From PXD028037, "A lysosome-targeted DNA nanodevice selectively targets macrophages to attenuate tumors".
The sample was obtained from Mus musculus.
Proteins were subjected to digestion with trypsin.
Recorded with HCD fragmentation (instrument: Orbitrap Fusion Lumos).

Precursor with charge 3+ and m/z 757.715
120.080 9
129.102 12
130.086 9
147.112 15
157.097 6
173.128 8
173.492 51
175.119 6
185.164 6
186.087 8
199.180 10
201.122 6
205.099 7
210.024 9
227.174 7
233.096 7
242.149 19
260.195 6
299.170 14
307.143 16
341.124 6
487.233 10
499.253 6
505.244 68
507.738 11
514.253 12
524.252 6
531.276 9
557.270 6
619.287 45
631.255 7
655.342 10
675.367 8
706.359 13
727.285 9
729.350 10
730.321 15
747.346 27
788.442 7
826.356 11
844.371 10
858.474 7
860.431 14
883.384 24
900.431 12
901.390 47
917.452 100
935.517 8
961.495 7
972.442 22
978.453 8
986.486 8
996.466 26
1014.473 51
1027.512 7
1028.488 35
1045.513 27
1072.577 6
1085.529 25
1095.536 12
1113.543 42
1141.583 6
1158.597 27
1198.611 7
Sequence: TN(+0.98)ELGDGGVGLVLQGLQNPTC(+57.02)K 90%
Intensity explained: 69%
Protein's organism: Mus musculus
Residues the ladder does not order: T1-D6, G7-V9, P19-T20
Peaks accounted for:
- 917.45: y8
- 505.24: y4
- 1014.47: b11
- 901.39: b10
- 619.29: y5
- 1113.54: b12
- 1028.49: y9-NH3
- 747.35: y6
- 1045.51: y9
- 1158.60: y10
- 996.47: b11-H2O
- 883.38: b10-H2O
- 242.15: int. LQ
- 307.14: y2
- 730.32: y6-NH3
- 147.11: y1
- 299.17: int. LQG
- 860.43: y7
- 514.25: y9-H2O^2
- 129.10: y1-H2O
- 900.43: y8-NH3
- 1095.54: b12-H2O
- 826.36: b9-H2O
- 844.37: b9
- 487.23: y4-H2O
- 727.29: b8-H2O
- 130.09: y1-NH3
- 986.49: a11
- 186.09: int. QG
- 631.26: b6
- 157.10: int. GV